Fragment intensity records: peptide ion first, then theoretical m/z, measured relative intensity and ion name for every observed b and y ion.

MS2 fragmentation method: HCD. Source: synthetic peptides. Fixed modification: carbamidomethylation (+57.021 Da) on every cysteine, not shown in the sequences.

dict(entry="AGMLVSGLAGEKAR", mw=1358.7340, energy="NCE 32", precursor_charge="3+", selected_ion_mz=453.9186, mzs=[129.066,175.119,246.156,260.106,280.661,316.180,372.722,374.251,401.233,444.749,494.283,503.294,550.825,560.315,616.345,631.352,644.856,744.436,801.458,888.490,987.558,1100.642], intensities=[9,9,6,30,6,23,12,13,31,100,56,6,22,58,4,80,4,10,32,78,11,2], ion=["b2","y1","y2","b3","y5^2","y6^2","y7^2","y3","y8^2","y9^2","y10^2","y4","y11^2","y5","y12^2","y6","y13^2","y7","y8","y9","y10","y11"])

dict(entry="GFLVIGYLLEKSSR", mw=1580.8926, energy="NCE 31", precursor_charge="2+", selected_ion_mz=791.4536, mzs=[175.119,205.097,262.151,318.181,349.183,417.250,477.278,498.280,526.790,530.334,583.332,587.355,606.321,632.867,689.409,719.405,750.419,832.489,863.503,995.552,1052.573,1165.658,1264.726,1377.810], intensities=[3,22,2,94,7,45,11,2,12,6,28,3,13,22,18,20,4,19,3,23,100,69,17,2], ion=["y1","b2","y2","b3","y3","b4","y4","y8^2","y9^2","b5","y10^2","b6","y5","y11^2","y12^2","y6","b7","y7","b8","y8","y9","y10","y11","y12"])

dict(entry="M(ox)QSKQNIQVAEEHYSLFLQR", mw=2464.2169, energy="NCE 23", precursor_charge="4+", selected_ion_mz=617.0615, mzs=[276.101,303.178,363.133,367.169,416.262,423.711,487.740,497.925,513.912,532.288,537.274,540.611,563.330,568.267,572.793,578.305,596.809,619.287,637.314,661.330,676.414,696.849,701.704,701.835,730.715,733.330,746.383,763.446,770.365,773.401,810.412,846.414,866.954,923.976,926.509,951.954], intensities=[12,4,3,16,5,39,35,4,9,4,16,5,8,8,3,7,18,3,3,9,5,73,3,3,39,20,96,16,5,7,100,11,5,1,9,3], ion=["b2","y2","b3","b6^2","y3","b7^2","b8^2","y12^3","b13^3","y8^2","b9^2","y13^3","y4","b14^3","b10^2","y14^3","y9^2","b5","b11^2","y10^2","y5","y11^2","y17^3","b12^2","y18^3","b6","y12^2","y6","b13^2","y19^3","y13^2","b7","y14^2","y15^2","y7","b16^2"])

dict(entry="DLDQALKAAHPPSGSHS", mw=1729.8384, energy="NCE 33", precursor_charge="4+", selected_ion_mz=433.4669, mzs=[106.050,229.118,243.109,286.127,330.141,334.654,359.181,387.162,396.876,403.183,420.555,438.702,463.241,474.220,501.583,538.268,539.278,571.247,594.810,630.328,668.300,694.357,805.359,876.396,926.494,947.433], intensities=[11,13,12,14,2,100,2,3,2,4,5,2,3,17,26,15,5,47,11,16,60,1,4,2,2,4], ion=["y1","b2","y2","y6^2","y3","y7^2","y11^3","y4","y12^3","y8^2","y13^3","y9^2","y14^3","y10^2","y15^3","y11^2","y16^3","y6","y12^2","y13^2","y7","y14^2","y8","y9","b9","y10"])

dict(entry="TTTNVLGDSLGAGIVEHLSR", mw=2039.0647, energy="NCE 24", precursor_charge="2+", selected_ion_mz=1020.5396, mzs=[262.151,418.193,512.294,517.262,630.346,641.337,740.405,802.394,910.510,919.492,1038.569,1151.653,1238.685,1353.712,1410.734,1523.818], intensities=[40,20,40,80,20,40,40,20,60,40,100,20,60,20,100,80], ion=["y2","b4","y4","b5","b6","y5","y6","b8","y8","y18^2","y10","y11","y12","y13","y14","y15"])

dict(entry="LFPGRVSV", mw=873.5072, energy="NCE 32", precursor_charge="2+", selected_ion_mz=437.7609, mzs=[118.086,205.118,261.160,307.685,381.219,517.309,614.362,761.430], intensities=[2,1,5,50,1,18,100,3], ion=["y1","y2","b2","y6^2","y7^2","y5","y6","y7"])

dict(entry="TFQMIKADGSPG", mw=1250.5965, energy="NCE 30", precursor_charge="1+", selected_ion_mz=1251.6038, mzs=[173.092,249.123,377.182,508.222,621.307,631.305,744.389,820.439,935.466,1079.519], intensities=[7,9,100,76,18,23,14,26,17,17], ion=["y2","b2","b3","b4","b5","y7","y8","b7","b8","b10"])

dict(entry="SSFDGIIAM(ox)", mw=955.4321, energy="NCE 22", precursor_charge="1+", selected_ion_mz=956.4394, mzs=[166.053,237.090,350.174,437.167,463.258,494.188,520.280,607.272,635.307,720.356,782.375,791.393], intensities=[12,12,62,8,7,8,12,100,12,97,10,53], ion=["y1","y2","y3","b4","y4","b5","y5","b6","y6","b7","y7","b8"])

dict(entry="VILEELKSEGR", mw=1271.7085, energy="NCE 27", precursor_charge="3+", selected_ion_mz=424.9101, mzs=[175.119,213.160,232.140,345.201,361.183,409.722,448.215,474.243,530.785,576.310,587.327,689.394,818.437,947.479], intensities=[1,10,6,3,2,7,15,17,100,13,25,9,12,6], ion=["y1","b2","y2","y6^2","y3","y7^2","y4","y8^2","y9^2","y5","y10^2","y6","y7","y8"])

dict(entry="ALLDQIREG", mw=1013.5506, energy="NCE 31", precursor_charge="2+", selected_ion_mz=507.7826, mzs=[185.128,298.213,361.183,413.239,415.722,474.267,541.298,602.326,717.353,810.483,830.437,943.521], intensities=[36,2,15,2,3,16,1,39,89,2,100,3], ion=["b2","b3","y3","b4","y7^2","y4","b5","y5","y6","b7","y7","y8"])

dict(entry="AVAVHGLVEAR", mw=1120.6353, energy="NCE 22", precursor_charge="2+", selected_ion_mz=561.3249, mzs=[171.113,175.119,242.150,246.156,341.218,375.199,391.219,440.754,474.267,476.272,478.277,535.299,587.351,644.373,648.383,747.451,781.432,876.494,880.500,947.531,951.537], intensities=[13,3,36,60,23,6,59,39,10,84,47,10,9,82,10,5,100,52,14,5,18], ion=["b2","y1","b3","y2","b4","y3","y7^2","y8^2","y4","y9^2","b5","b6","y5","y6","b7","b8","y7","b9","y8","b10","y9"])

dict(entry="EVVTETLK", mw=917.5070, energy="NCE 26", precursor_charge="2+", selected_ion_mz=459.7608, mzs=[147.113,229.118,260.197,296.171,345.705,361.245,490.287,591.335,690.403,789.472], intensities=[6,10,4,4,20,13,23,100,71,2], ion=["y1","b2","y2","y5^2","y6^2","y3","y4","y5","y6","y7"])

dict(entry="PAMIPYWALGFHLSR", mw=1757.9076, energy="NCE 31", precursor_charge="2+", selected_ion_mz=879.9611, mzs=[169.097,175.119,300.138,413.222,512.294,673.854,716.384,730.396,829.468,831.435,900.505,1086.584,1249.648,1346.700,1459.784,1590.825], intensities=[30,2,85,19,2,15,10,3,7,2,10,9,4,100,4,2], ion=["b2","y1","b3","b4","y4","y11^2","y6","y12^2","y7","y14^2","y8","y9","y10","y11","y12","y13"])

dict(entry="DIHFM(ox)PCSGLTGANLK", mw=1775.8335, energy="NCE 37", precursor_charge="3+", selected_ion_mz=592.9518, mzs=[147.113,229.118,260.197,302.177,330.644,366.177,374.240,379.171,445.277,502.298,513.246,603.346,660.281,716.430,757.334,773.452,860.484,917.364,1020.514,1061.418], intensities=[20,3,15,3,10,49,16,5,11,48,47,69,100,9,2,20,24,3,2,9], ion=["y1","b2","y2","y6^2","b5^2","b3","y3","b6^2","y4","y5","b4","y6","b5","y7","b6","y8","y9","b7","y10","b9"])